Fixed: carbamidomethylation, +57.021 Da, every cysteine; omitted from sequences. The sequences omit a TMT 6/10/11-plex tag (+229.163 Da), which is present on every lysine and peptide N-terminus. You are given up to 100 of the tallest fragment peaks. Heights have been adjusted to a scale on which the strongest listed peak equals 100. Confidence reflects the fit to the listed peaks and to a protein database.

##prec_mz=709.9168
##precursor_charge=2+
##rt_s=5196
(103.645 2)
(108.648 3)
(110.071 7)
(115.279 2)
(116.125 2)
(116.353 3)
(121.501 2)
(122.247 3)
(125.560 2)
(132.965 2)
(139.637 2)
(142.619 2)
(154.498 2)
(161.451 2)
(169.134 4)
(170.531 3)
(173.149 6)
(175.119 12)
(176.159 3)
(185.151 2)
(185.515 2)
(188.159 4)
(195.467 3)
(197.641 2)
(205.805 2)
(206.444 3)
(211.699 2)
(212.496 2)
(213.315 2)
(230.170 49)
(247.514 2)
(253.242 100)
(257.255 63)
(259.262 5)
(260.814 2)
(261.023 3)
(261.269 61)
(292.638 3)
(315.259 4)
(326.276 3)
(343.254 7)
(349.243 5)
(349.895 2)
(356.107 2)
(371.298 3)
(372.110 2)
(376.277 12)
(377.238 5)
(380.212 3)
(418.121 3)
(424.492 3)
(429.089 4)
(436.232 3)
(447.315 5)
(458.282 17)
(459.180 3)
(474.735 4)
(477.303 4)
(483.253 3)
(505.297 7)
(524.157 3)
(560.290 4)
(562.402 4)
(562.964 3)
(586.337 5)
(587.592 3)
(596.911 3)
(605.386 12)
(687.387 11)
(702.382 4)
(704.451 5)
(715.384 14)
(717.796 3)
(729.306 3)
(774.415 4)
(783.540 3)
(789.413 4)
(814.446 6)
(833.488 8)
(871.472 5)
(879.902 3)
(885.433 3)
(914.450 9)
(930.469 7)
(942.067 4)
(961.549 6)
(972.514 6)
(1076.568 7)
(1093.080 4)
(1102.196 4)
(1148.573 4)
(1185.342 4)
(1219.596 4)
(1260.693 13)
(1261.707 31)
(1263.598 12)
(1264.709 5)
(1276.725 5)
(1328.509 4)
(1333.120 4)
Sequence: IDQEVGTAK (99%)
Modified residues: only the fixed ones | Monoisotopic mass: 1417.8182 Da | Bond coverage: 8 of 8 | Source protein: Charged multivesicular body protein 4 (MGAL_10B035934, A0A8B6C563) | Neutral mass: 1417.819 Da | Residues whose order the peaks leave open: none
Annotated peaks: 230.17 [cleaved tag]; 315.26 [a1]; 343.25 [b1]; 376.28 [y1]; 447.32 [y2]; 458.28 [b2]; 586.34 [b3]; 605.39 [y4]; 687.39 [a4]; 704.45 [y5]; 715.38 [b4]; 814.45 [b5]; 833.49 [y6]; 871.47 [b6]; 961.55 [y7]; 972.51 [b7]; 1076.57 [y8]

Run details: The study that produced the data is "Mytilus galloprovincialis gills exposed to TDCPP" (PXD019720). Sample source (organism): Mytilus galloprovincialis. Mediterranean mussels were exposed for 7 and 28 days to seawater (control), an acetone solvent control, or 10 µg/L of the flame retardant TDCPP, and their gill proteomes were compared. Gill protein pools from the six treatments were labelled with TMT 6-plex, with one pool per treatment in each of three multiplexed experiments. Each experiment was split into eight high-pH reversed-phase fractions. Sample conditions: run type: fraction series; material: gills; mixed conditions: control, solvent control (acetone) and TDCPP 10 µg/L at 7 and 28 days; extract: high pH reversed-phase peptide fraction; fraction: fraction 3. Digestion was done with trypsin. Source instrument: LTQ Orbitrap Elite.